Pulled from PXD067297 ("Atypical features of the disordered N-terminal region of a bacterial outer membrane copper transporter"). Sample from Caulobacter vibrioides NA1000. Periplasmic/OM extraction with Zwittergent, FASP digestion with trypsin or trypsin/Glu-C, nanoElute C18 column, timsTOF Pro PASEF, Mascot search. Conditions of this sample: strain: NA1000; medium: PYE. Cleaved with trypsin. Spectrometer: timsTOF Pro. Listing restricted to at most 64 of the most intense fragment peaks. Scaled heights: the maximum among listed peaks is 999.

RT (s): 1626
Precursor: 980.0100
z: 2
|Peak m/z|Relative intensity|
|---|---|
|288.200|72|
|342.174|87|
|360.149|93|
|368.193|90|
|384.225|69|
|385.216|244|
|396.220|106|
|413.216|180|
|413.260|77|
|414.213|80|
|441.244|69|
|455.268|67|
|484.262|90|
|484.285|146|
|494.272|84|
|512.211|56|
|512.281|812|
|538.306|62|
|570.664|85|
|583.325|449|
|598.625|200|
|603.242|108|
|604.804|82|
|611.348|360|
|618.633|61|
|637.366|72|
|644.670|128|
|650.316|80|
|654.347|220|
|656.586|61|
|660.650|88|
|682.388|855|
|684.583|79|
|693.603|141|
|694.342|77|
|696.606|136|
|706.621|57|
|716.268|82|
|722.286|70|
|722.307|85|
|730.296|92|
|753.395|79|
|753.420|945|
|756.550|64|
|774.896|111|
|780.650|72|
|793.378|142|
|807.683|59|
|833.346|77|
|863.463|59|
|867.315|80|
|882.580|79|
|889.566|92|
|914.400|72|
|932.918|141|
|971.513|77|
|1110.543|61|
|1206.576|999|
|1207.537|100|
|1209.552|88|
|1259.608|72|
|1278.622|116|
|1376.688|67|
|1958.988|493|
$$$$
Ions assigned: y2 (288.200) | b5 (342.174) | a6 (385.216) | b6 (413.216) | a7 (484.285) | b7-H2O (494.272) | b7 (512.281) | b8 (583.325) | b9 (682.388) | b10 (753.420) | y7 (793.378) | y12 (1206.576) | y13-H2O (1259.608) | y14 (1376.688) | parent (1958.988)
Best candidate: AAGAAAVAVAPGTASADM[+15.9949]ATIR
Certainty: 90%
Lower-ranked matches: nothing close
Modified residues: oxidation on M18; Molecular formula: C81H139N25O29S; Precursor mass error: +8.3 ppm; Intensity explained: 55%; Backbone bonds with an ion: 8 of 21; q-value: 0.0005; Organism: Caulobacter vibrioides; Neutral mass: 1958.005 Da; Residues the ladder does not order: A1-A5, P11-S15, A16-T20, I21-R22